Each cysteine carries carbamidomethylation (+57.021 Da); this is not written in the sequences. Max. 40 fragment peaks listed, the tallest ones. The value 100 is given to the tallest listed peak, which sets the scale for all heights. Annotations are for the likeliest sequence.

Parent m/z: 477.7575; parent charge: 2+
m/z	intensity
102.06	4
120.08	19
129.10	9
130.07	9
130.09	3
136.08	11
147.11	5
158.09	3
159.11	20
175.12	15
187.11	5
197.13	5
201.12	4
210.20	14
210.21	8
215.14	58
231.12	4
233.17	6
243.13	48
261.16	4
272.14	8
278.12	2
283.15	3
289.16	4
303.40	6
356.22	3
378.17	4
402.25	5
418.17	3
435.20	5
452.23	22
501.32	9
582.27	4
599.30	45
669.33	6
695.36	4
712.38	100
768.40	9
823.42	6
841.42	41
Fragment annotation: 175.12 -> y1, 289.16 -> y2, 452.23 -> y3, 599.30 -> y4, 712.38 -> y5, 841.42 -> y6, 243.13 -> b2, 356.22 -> b3, 158.09 -> y1-NH3, 272.14 -> y2-NH3, 435.20 -> y3-NH3, 582.27 -> y4-NH3, 695.36 -> y5-NH3, 823.42 -> y6-H2O, 215.14 -> a2, 233.17 -> internal-LF-CO, 261.16 -> internal-LF, 278.12 -> internal-YN, 102.06 -> Imm-E, 120.08 -> Imm-F, 136.08 -> Imm-Y
Proposed peptide: IELFYNR
Match confidence: 0.99
Modifications: none | Chemical formula: C45H67N11O12 | Theoretical neutral mass: 953.4971 Da | Bond coverage: 6 of 6 | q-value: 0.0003 | Source protein: Large ribosomal subunit protein bL17m (mRpL17, Q9W0S6) | Position in protein: 50-56 | Organism: Drosophila melanogaster

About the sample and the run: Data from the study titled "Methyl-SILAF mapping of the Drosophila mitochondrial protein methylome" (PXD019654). The sample was prepared from Drosophila melanogaster. The proteins were cleaved with trypsin. Dissociation method: HCD.